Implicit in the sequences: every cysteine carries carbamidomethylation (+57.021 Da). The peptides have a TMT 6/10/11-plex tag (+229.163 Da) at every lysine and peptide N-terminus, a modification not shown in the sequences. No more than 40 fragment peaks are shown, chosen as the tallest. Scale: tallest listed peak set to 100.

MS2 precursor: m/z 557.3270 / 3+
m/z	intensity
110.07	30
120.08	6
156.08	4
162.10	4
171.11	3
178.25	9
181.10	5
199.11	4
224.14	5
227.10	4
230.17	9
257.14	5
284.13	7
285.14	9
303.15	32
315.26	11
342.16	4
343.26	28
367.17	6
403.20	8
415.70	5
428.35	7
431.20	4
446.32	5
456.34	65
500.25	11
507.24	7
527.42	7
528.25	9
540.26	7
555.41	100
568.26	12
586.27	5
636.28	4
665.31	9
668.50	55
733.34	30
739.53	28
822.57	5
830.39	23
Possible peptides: {"LIVIATPPEGFHF": "near certain, 99%"}
Mods: only the fixed ones; Calculated mass: 1668.9442 Da; Precursor error: +8.9 ppm; Bond coverage: 10 of 12; Protein match: Transcriptional regulator, XRE family (Dhaf_1034, B8FZM0); Position in protein: 169-181; Species: Desulfitobacterium hafniense; Precursor neutral mass: 1668.959 Da
Assigned peaks: H immonium at 110.07, F immonium at 120.08, internal TP-CO at 171.11, internal TP-H2O at 181.10, internal TP at 199.11, internal PE at 227.10, intact tag at 230.17, internal PEG at 284.13, y2-H2O at 285.14, y2 at 303.15, a1 at 315.26, internal GFH at 342.16, b1 at 343.26, y6 2+ at 367.17, y7 2+ at 415.70, a2 at 428.35, internal PEGF at 431.20, b2 at 456.34, y4 at 507.24, a3 at 527.42, internal PPEGF at 528.25, b3 at 555.41, internal PEGFH at 568.26, y5 at 636.28, internal PPEGFH at 665.31, b4 at 668.50, y6 at 733.34, b5 at 739.53, b6-H2O at 822.57, y7 at 830.39

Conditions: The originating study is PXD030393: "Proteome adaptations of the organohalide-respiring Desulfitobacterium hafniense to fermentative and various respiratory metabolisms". organism=Desulfitobacterium hafniense DCB-2. The sample: strain: DCB-2; material: cells; extract: OFF-Gel peptide fraction; fraction: 05. Digestion was done with trypsin. Peptides were fragmented with HCD and the spectra were recorded on Orbitrap Fusion Lumos.